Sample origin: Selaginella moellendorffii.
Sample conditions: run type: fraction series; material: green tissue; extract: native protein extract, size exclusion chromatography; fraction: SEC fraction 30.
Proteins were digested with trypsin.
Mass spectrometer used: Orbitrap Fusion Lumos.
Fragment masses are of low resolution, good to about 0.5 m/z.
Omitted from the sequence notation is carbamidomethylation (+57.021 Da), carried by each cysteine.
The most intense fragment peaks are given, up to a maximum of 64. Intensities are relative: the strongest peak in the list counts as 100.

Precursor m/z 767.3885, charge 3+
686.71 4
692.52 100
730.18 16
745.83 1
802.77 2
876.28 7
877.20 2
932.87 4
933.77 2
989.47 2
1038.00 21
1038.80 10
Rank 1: (+42.01)-ALPLLM(+15.99)NNNEFNHALEVFR
Confidence: 90%
Alternatives: -
Mods: acetylation on the N-terminus and oxidation on M6
Chemical formula: C103H158N28O30S
Calculated mass: 2299.1419 Da
Error: +0.8 ppm
Bonds covered: 4 of 18
Residues the ladder does not order: P3-L4, L5-M6, N7-R19
Identified fragments:
| m/z | ion |
|---|---|
| 730.18 | y18+++ |
| 802.77 | y13++ |
| 932.87 | y15++ |
| 1038.00 | y17++ |